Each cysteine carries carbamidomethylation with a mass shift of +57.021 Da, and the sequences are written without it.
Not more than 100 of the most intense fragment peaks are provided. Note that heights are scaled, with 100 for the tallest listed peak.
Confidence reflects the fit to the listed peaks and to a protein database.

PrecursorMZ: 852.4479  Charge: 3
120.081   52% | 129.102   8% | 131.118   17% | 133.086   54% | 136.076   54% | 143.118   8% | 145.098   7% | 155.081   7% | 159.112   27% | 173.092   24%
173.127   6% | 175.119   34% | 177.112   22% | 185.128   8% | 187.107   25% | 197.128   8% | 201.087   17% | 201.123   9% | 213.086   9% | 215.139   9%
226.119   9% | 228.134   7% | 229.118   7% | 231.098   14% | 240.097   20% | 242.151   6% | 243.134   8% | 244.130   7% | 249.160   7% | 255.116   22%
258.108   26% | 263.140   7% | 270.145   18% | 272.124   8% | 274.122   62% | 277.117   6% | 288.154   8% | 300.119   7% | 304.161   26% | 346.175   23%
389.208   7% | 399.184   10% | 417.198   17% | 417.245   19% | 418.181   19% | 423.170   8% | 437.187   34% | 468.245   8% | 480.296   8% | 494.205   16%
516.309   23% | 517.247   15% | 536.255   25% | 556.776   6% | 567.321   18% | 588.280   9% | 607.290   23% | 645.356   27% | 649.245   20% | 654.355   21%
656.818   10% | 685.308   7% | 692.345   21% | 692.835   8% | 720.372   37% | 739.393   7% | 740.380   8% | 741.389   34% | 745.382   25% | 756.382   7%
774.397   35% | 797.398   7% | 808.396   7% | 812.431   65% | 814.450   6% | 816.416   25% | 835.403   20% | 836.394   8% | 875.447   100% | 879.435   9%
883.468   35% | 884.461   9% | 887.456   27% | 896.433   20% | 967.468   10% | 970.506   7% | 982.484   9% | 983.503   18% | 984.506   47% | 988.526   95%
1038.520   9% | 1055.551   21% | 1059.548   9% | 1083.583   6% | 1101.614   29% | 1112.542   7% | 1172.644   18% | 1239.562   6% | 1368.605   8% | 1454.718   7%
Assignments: {"175.119": "y1", "304.161": "y2", "417.245": "y3", "516.309": "y4", "645.356": "y5", "774.397": "y6", "875.447": "y7", "988.526": "y8", "1101.614": "y9", "1172.644": "y10", "187.107": "b2", "288.154": "b3", "417.198": "b4", "756.382": "b7", "983.503": "b9", "1112.542": "b10", "270.145": "b3-18", "399.184": "b4-18", "159.112": "a2", "272.124": "int. AEA", "468.245": "int. PLEQ"}
Putative peptide: SVTEPLEQVEAEAALLTEEVLER, 0.99
PTMs: none | Explained intensity: 30% | From protein: A-kinase anchor protein 12 (AKAP12, Q02952) | Location: 917-939 | Organism: Homo sapiens

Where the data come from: Species of origin: Homo sapiens. Recorded for this sample: material: cells; time: 8 h chase. Fragmentation by HCD.